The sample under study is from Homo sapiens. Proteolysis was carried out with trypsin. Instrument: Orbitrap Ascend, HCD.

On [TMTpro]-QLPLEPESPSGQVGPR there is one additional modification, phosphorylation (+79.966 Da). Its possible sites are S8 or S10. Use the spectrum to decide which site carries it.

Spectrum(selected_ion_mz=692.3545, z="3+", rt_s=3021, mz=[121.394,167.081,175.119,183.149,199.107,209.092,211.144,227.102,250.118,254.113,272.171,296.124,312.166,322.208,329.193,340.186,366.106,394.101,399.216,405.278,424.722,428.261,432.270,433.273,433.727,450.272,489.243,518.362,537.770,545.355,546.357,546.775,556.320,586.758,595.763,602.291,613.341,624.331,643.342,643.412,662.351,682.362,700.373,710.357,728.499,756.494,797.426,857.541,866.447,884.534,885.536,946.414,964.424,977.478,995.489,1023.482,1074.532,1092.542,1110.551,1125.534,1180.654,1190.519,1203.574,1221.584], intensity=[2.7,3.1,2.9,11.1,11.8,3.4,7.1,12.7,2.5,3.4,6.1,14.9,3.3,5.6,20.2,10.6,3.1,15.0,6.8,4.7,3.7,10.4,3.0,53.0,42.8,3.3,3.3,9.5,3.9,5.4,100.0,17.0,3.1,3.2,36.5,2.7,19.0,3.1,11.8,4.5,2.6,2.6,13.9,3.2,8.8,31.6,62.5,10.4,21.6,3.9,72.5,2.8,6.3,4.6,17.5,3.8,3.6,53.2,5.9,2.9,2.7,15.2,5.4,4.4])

The answer is S8, corresponding to [TMTpro]-QLPLEPES[Phospho]PSGQVGPR. Ion evidence (y8 2+ at 399.216, y7 at 700.373 and y8 at 797.426) fits S8, not S10.

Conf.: 99%
Explained peaks:
- 175.119: y1
- 183.149: internal LP-CO
- 199.107: internal EP-CO
- 209.092: internal EP-H2O
- 211.144: internal LP
- 227.102: internal EP
- 272.171: y2
- 312.166: y3-NH3
- 329.193: y3
- 340.186: internal PLE
- 394.101: internal PES[Phospho]
- 399.216: y8 2+
- 405.278: a1
- 428.261: y4
- 433.273: b1
- 433.727: y9-H3PO4 2+
- 518.362: a2
- 546.357: b2
- 546.775: y11-H3PO4 2+
- 556.320: y5
- 586.758: y11-H2O 2+
- 595.763: y11 2+
- 613.341: y6
- 643.412: b3
- 682.362: y7-H2O
- 700.373: y7
- 728.499: a4
- 756.494: b4
- 797.426: y8
- 857.541: a5
- 866.447: y9-H3PO4
- 885.536: b5
- 946.414: y9-H2O
- 964.424: y9
- 995.489: y10-H3PO4
- 1092.542: y11-H3PO4
- 1180.654: b8-H3PO4
- 1190.519: y11
- 1221.584: y12-H3PO4